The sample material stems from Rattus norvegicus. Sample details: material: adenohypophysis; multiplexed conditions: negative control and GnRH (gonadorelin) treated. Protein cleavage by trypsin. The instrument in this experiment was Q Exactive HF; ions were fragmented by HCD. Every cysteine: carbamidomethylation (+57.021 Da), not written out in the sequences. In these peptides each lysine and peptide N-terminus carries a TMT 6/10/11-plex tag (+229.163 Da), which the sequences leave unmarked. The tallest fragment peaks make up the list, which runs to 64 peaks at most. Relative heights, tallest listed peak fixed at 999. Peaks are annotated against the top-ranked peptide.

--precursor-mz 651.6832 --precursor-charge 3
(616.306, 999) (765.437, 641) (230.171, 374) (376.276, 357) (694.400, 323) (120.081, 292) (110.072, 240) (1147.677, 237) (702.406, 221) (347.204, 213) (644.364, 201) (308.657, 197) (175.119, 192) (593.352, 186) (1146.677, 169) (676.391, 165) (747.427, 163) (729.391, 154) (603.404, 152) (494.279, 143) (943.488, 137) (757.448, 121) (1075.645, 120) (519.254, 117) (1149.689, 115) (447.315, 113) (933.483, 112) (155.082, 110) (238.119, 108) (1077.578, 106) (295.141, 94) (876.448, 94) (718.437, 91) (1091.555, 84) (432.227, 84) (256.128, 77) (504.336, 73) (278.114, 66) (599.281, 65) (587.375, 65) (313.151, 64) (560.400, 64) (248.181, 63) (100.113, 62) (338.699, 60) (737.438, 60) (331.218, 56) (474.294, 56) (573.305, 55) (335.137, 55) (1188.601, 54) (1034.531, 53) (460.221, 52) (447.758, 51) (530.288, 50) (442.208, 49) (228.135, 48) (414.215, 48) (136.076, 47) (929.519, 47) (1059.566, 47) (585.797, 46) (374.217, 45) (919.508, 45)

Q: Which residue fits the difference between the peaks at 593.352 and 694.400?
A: The step is 101.048; threonine (T) has residue mass 101.048 and matches it.

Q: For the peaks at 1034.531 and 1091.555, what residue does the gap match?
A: The two peaks differ by 57.024; this matches glycine (G), residue mass 57.021.

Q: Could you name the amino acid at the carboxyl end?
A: Arginine, i.e. R.

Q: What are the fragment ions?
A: 175.119 y1 +R | 347.204 y3 +TA | 519.254 y5 +GD | 616.306 y6 +P | 308.657 y6++ | 729.391 y7 +L | 933.483 y9 +GF | 1034.531 y10 +T | 1091.555 y11 +G | 1188.601 y12 +P | 331.218 b1 +T | 494.279 b2 +Y | 593.352 b3 +V | 694.400 b4 +T | 765.437 b5 +A | 919.508 b7 +PG | 1077.578 b9 +TG | 599.281 y6-NH3 | 585.797 y12-H2O++ | 676.391 b4-H2O | 747.427 b5-H2O | 1059.566 b9-H2O | 737.438 a5 | 155.082 PG internal | 238.119 PGT-H2O internal | 256.128 PGT internal | 313.151 PGTG internal | 460.221 PGTGF internal | 573.305 PGTGFL internal | 120.081 Imm-F | 136.076 Imm-Y | 230.171 cleaved tag

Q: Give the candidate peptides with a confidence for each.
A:
* TYVTAPGTGFLPGDTAR, probability 99%